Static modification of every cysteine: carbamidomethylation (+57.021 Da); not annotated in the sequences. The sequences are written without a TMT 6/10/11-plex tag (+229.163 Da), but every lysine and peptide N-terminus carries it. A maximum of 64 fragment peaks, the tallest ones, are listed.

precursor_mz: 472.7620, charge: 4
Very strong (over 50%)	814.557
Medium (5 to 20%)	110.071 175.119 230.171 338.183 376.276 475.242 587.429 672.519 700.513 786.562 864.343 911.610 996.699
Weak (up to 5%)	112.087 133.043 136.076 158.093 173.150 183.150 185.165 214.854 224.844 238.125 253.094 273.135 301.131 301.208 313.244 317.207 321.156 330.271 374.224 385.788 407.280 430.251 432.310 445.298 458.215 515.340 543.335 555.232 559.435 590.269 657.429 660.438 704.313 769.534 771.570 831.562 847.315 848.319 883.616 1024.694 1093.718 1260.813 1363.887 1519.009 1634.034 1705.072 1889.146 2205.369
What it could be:
1. KINPICNDHYR 0.99
Chemical formula: C77[13C]8H136N22[15N]2O22S
Monoisotopic mass: 1887.0191 Da
Bonds covered: 10 of 10
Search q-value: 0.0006
Order taken from the database: none
Annotation:
110.07,immonium H
112.09,immonium R-NH3
133.04,immonium C(cam)
136.08,immonium Y
158.09,y1-NH3
175.12,y1
230.17,cleaved tag
238.13,y3 2+
253.09,int(DH)
273.14,int(HY-CO)
301.13,int(HY)
321.16,y2-NH3
338.18,y2
458.22,y3-NH3
475.24,y3
559.44,a1
587.43,b1
590.27,y4
672.52,a2
700.51,b2
704.31,y5
786.56,a3
814.56,b3
847.32,y6-NH3
864.34,y6
883.62,a4
911.61,b4
996.70,a5
1024.69,b5

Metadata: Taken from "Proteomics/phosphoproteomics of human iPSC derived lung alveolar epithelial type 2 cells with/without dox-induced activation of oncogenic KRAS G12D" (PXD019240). Taxonomy: Homo sapiens. Experimental condition: strain: iPSC line with NKX2-1 GFP and SFTPC tdTomato reporters; material: iPSC-derived alveolar epithelial type 2 cells; genotype: doxycycline-inducible KRAS G12D in AAVS1; extract: whole proteome; tmt mix: doxycycline vs vehicle. Proteins were subjected to digestion with trypsin. Data acquired on Q Exactive HF-X. Fragment peaks have been charge-reduced to 1+ wherever their charge could be determined.